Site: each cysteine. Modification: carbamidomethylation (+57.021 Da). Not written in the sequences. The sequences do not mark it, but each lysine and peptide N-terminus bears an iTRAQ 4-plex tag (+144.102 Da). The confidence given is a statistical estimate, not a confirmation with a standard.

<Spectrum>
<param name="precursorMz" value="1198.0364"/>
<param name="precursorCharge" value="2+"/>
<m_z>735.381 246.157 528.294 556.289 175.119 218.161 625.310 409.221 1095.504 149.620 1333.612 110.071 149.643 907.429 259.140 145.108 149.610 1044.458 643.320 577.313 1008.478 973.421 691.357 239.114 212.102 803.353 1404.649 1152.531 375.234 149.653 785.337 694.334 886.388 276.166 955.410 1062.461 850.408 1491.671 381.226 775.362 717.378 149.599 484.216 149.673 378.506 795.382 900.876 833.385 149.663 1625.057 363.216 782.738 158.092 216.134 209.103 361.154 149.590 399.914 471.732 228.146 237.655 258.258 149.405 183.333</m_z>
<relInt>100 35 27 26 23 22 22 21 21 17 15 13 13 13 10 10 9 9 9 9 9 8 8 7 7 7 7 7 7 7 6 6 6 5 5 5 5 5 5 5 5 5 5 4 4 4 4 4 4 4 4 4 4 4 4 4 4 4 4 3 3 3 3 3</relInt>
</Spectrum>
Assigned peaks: y1 175.119; y2 276.166; y3 375.234; y5 577.313; y7 735.381; y8 850.408; y9 907.429; y10 1008.478; y11 1095.504; y13 1333.612; y14 1404.649; y15 1491.671; b1 246.157; b2 409.221; b3 556.289; b4 643.320; b5 803.353; b8 1062.461; y1-17 158.092; y2-17 259.140; y7-18 717.378; y8-17 833.385; b4-18 625.310; b5-18 785.337; b6-18 886.388; b7-18 973.421; b8-18 1044.458; b16-18(2+) 900.876; a1 218.161; a2 381.226; a3 528.294; int(AH) 209.103; int(HT) 239.114; int(GTAM) 361.154; H immonium 110.071; whole tag 145.108
Peptide: TYFSCTSAHTSTGDGTAMVTR
Chance of being right: 0.99
Mods: only the fixed ones
Cleavages seen: 17 of 20
Observed mass: 2394.058 Da

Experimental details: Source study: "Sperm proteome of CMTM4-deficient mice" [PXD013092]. The biological source of the sample is Mus musculus. Recorded for this sample: material: sperm; itraq mix: Cmtm4 knockout and wild type. enzyme=trypsin. MS/MS acquired on Q Exactive.